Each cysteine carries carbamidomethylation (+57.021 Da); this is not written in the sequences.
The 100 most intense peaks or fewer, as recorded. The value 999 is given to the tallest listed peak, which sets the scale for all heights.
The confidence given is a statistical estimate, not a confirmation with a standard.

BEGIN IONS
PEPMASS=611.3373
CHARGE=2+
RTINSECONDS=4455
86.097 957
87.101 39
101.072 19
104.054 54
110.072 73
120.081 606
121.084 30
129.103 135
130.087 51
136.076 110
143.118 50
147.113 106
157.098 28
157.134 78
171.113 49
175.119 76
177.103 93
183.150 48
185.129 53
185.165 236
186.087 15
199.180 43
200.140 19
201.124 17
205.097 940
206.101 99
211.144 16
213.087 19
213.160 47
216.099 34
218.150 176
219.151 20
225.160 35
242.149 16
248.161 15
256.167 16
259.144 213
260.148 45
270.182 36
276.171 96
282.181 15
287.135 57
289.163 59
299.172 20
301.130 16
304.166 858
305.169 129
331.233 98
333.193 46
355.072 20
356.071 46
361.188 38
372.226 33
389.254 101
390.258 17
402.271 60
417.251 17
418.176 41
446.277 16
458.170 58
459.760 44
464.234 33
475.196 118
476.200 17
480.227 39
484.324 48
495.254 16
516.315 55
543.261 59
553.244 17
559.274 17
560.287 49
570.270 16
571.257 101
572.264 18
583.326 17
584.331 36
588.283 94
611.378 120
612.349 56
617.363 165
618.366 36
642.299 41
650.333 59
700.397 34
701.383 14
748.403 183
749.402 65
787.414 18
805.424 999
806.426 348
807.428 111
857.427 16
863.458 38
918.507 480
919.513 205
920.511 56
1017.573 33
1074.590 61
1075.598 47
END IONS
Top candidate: FGVIGMTNAIAK (prob. 0.99)
PTMs: none
Molecular formula: C55H92N14O15S
Theoretical neutral mass: 1220.6587 Da
Backbone bonds with an ion: 11 of 11
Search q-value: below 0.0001
Protein: Short-chain dehydrogenase/reductase SDR (Pden_0206, A1AYH6)
Residues: 164-175
Taxon: Paracoccus denitrificans
Residues the ladder does not order: none
Annotated peaks: y8 at 805.424 | imm. L/I at 86.097 | b2 at 205.097 | b3 at 304.166 | imm. F at 120.081 | y9 at 918.507 | y8 iso1 at 806.426 | int. VI-CO at 185.165 | y9 iso1 at 919.513 | y7 at 748.403 | y2 at 218.150 | y6 at 617.363 | y1-H2O at 129.103 | b3 iso1 at 305.169 | y8 iso2 at 807.428 | y1 at 147.113 | a4 at 389.254 | b2 iso1 at 206.101 | y3 at 331.233 | a3 at 276.171 | a2 at 177.103 | int. AI-CO at 157.134 | y7 iso1 at 749.402 | y11 at 1074.590 | y4 at 402.271 | int. TNA at 287.135 | y9 iso2 at 920.511 | y5 at 516.315 | imm. M at 104.054 | int. AI at 185.129 | y1-NH3 at 130.087 | int. IG-CO at 143.118 | int. IG at 171.113 | int. VI at 213.160 | y11 iso1 at 1075.598 | y9²⁺ at 459.760 | int. MTNA at 418.176 | imm. L/I iso1 at 87.101 | int. GVI at 270.182 | y6 iso1 at 618.366 | int. TN at 216.099 | y10 at 1017.573 | imm. F iso1 at 121.084 | int. GV at 157.098 | int. NAI at 299.172 | y2 iso1 at 219.151 | y2-H2O at 200.140 | y8-H2O at 787.414 | y2-NH3 at 201.124 | b4 at 417.251 | a4 iso1 at 390.258 | int. AIA at 256.167 | int. NA at 186.087

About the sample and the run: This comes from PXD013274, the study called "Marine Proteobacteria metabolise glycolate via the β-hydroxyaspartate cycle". The sample comes from Paracoccus denitrificans PD1222. Sample conditions: strain: PD1222; material: cells; time: mid-exponential phase; extract: SDS lysate, tryptic peptides (SP3). Proteolytic enzyme: trypsin. Note that the instrument was Q Exactive.